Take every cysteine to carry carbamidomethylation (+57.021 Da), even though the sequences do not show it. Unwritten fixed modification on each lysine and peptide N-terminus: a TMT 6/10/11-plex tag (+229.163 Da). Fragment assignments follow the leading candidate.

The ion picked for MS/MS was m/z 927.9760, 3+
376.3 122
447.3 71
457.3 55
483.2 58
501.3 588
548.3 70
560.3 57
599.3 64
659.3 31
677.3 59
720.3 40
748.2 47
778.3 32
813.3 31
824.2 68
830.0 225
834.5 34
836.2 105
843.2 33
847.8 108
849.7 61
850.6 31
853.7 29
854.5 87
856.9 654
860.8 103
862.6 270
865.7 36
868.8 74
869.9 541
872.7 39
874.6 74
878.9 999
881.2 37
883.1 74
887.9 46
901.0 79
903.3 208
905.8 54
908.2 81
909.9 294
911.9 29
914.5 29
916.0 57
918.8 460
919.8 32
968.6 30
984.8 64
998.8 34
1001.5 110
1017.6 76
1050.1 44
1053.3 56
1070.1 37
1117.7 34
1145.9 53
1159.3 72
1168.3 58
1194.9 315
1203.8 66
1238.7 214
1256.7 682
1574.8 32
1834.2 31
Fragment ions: nothing assigned
Possible identities: no reliable match
Measured neutral mass: 2780.906 Da

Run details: The sample was taken from Homo sapiens. Experimental condition: strain: HEK293T; material: cells; extract: phosphopeptide enrichment (Fe-NTA); fraction: 3. Protease used: trypsin. Instrument and fragmentation method: Orbitrap Fusion Lumos, CID. MS2 resolution: low (0.5 m/z tolerance).